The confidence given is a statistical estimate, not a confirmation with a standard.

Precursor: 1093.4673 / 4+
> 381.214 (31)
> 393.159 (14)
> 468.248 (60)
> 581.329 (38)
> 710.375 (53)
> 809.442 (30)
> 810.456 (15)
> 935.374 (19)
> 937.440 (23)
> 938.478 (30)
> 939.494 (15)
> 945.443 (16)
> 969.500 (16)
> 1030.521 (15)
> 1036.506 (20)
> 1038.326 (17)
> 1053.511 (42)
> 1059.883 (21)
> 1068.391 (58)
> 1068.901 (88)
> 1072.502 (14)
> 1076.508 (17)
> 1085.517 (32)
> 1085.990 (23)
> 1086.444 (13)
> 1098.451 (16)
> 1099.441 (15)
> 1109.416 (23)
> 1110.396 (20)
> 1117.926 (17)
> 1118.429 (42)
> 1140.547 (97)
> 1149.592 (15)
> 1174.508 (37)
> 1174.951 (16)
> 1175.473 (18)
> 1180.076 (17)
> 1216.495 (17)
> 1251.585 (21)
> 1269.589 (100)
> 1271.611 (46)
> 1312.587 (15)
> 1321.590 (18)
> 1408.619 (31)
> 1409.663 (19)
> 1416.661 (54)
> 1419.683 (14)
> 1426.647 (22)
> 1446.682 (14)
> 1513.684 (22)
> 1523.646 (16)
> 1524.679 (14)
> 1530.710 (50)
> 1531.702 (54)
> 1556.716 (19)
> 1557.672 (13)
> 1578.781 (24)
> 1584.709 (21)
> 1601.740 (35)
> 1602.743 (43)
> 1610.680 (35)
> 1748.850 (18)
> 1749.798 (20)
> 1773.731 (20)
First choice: TC[+71.0371]NC[+71.0371]ETEDYGEKFDENDVITC[+71.0371]FANFESDEVELSYAK 90%
Modified residues: propionamide on C2, propionamide on C4 and propionamide on C21 | Chemical formula: C186H272N44O72S3 | Calculated monoisotopic mass: 4369.8137 Da | Precursor error: +6.0 ppm | Explained intensity: 58% | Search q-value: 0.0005 | From protein: Heterogeneous nuclear ribonucleoprotein U (HNRNPU, Q00839) | Taxon: Homo sapiens
Peak labels:
381.214  y3
393.159  internal C[+71.0371]FA
468.248  y4
581.329  y5
710.375  y6
809.442  y7
938.478  y8
1053.511  y9
1059.883  b17-NH3^2
1068.391  b17^2
1068.901  b17^2 13C
1109.416  b18-NH3^2
1117.926  b18^2
1118.429  b18^2 13C
1140.547  y10
1216.495  b20-NH3^2
1251.585  y11-H2O
1269.589  y11
1416.661  y12
1513.684  y13-NH3
1530.710  y13
1531.702  y13 13C
1584.709  y14-NH3
1601.740  y14
1602.743  y14 13C

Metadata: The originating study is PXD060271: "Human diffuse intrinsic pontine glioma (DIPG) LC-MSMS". The sample material stems from Homo sapiens. Peptides were generated by digestion with trypsin. Fragmentation: HCD; instrument: Q Exactive HF.